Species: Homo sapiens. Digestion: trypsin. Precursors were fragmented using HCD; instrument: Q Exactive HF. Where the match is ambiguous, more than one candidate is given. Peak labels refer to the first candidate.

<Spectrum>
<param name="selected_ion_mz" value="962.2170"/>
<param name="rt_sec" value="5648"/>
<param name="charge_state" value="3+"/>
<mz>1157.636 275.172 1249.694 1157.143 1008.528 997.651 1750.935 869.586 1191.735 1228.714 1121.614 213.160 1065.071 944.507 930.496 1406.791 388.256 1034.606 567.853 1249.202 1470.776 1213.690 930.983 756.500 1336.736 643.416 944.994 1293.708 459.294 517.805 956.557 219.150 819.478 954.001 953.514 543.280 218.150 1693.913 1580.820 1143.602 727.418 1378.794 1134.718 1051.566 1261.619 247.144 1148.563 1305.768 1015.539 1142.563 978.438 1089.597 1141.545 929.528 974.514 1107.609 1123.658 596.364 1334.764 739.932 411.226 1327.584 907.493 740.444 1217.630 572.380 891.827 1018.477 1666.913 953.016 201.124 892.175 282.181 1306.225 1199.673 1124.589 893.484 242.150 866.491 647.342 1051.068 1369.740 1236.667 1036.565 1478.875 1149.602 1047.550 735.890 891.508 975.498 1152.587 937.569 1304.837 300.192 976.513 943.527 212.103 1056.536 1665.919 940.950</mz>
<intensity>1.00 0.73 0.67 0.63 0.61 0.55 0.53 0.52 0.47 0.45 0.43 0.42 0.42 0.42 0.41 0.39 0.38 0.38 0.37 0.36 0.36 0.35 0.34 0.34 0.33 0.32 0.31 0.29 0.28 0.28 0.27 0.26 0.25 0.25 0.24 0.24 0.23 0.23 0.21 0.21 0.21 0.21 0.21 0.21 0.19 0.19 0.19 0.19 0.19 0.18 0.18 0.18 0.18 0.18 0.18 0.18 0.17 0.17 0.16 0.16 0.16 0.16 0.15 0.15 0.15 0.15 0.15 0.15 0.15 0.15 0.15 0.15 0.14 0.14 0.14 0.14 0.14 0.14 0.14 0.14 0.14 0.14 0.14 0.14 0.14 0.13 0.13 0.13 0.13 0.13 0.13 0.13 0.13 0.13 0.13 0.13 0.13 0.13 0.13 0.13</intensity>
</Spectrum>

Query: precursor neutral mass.
Take the m/z, subtract 1.00728, multiply what remains by 3, and you get 2883.629 Da.

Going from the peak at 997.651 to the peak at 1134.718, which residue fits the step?
The spacing comes out at 137.067. That corresponds to histidine (H), residue mass 137.059.

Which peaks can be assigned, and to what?
  218.15 y2+ +AK
  275.17 y3+ +G
  388.26 y4+ +I
  459.29 y5+ +A
  572.38 y6+ +L
  643.42 y7+ +A
  756.50 y8+ +L
  869.59 y9+ +L
  997.65 y10+ +Q
  1134.72 y11+ +H
  567.85 y11++
  1191.74 y12+ +G
  596.36 y12++
  1478.88 y14+ +C(pam)L
  739.93 y14++
  1228.71 y23++
  1336.74 y25++ +SE
  213.16 b2+ +VL
  300.19 b3+ +S
  893.48 b8+
  1089.60 b10+ +PV
  1236.67 b11+ +F
  1293.71 b12+ +G
  647.34 b12++
  1406.79 b13+ +I
  1580.82 b14+ +C(pam)
  1693.91 b15+ +L
  1750.94 b16+ +G
  944.51 b17++ +H
  1008.53 b18++ +Q
  1065.07 b19++ +L
  1121.61 b20++ +L
  1157.14 b21++ +A
  1213.69 b22++ +L
  1249.20 b23++ +A
  1369.74 b26++ +IGA
  201.12 y2-NH3+
  282.18 b3-H2O+
  411.23 b4-H2O+
  1378.79 a13+
  1665.92 a15+
  212.10 int(PN)
  219.15 int(VF-CO)
  242.15 int(QL)
  247.14 int(VF)
  1157.64 b21++ isotope
  1249.69 b23++ isotope
  1666.91 a15+ isotope

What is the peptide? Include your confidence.
VLSEPNPRPVFGIC(pam)LGHQLLALAIGAK
Certainty: very likely, 90%

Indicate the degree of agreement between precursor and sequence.
theoretical_mz=962.2125; error=+4.7 ppm.

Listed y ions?
y2, y3, y4, y5, y6, y7, y8, y9, y10, y11, y12, y14, y23 and y25.

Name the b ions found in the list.
b2, b3, b8, b10, b11, b12, b13, b14, b15, b16, b17, b18, b19, b20, b21, b22, b23 and b26.